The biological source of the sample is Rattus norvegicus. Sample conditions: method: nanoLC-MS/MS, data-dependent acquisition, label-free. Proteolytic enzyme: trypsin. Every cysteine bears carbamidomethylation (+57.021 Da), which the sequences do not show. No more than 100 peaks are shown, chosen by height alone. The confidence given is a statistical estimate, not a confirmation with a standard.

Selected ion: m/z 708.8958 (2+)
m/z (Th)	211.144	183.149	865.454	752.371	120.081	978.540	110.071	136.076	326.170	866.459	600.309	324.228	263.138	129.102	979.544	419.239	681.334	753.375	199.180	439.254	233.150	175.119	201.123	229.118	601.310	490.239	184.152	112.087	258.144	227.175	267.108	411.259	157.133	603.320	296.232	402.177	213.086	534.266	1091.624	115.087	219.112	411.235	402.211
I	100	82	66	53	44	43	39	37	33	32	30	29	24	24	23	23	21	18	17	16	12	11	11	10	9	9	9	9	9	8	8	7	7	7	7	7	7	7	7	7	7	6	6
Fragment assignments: 112.087 = imm R-NH3, 120.081 = imm F, 183.149 = internal PL-CO, 184.152 = internal PL-CO 13C, 199.180 = internal LI-CO, 201.123 = a2, 211.144 = internal PL, 213.086 = internal DP, 219.112 = internal AF, 227.175 = internal LI, 229.118 = b2, 263.138 = y2, 324.228 = internal PLI, 326.170 = b3, 402.211 = y3-NH3, 411.259 = a4, 419.239 = y3, 439.254 = b4, 490.239 = internal AFDR, 534.266 = y4, 681.334 = y5, 752.371 = y6, 753.375 = y6 13C, 865.454 = y7, 866.459 = y7 13C, 978.540 = y8, 979.544 = y8 13C, 1091.624 = y9
Best hit: LDPLIIAFDRPF
Confidence in the match: 99%
Elemental formula: C69H105N15O17
Error: -3.0 ppm
Share of listed intensity explained: 77%
Cleavages seen: 9 of 11
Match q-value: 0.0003